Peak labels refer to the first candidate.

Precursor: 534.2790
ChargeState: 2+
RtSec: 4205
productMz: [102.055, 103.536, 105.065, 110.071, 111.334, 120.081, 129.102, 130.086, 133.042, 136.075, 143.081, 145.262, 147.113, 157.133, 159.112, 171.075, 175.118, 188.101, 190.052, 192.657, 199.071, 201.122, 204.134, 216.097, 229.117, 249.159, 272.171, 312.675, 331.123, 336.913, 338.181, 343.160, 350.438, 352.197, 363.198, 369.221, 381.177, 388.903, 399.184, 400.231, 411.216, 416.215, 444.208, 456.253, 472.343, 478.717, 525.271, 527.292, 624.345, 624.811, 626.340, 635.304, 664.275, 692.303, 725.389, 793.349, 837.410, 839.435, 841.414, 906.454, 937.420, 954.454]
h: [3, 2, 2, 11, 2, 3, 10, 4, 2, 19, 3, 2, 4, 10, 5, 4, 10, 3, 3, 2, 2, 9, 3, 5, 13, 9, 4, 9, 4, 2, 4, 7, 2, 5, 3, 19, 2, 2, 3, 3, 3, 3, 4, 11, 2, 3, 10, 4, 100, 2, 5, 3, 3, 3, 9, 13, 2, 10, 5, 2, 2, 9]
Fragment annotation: 175.118 (y1 +R), 272.171 (y2 +P), 369.221 (y3 +P), 456.253 (y4 +S), 527.292 (y5 +A), 624.345 (y6 +P), 312.675 (y6²⁺), 725.389 (y7 +T), 363.198 (y7²⁺), 839.435 (y8 +N), 954.454 (y9 +D), 229.117 (b2 +LD), 343.160 (b3 +N), 444.208 (b4 +T), 352.197 (y3-NH3), 411.216 (y8-H2O²⁺), 937.420 (y9-NH3), 201.122 (a2), 416.215 (a4), 525.271 (precursor-H2O²⁺), 188.101 (internal-NT-CO), 216.097 (internal-NT), 331.123 (internal-DNT)
Top candidate: LDNTPASPPR
Estimated confidence: 99%
Modifications: none | Monoisotopic mass: 1066.5407 Da | Cleavages seen: 9 of 9 | Neutral mass: 1066.543 Da

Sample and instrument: In terms of species, the sample is from Homo sapiens. Recorded for this sample: fraction: 05. The enzyme used for digestion was trypsin. The fragmentation method was HCD.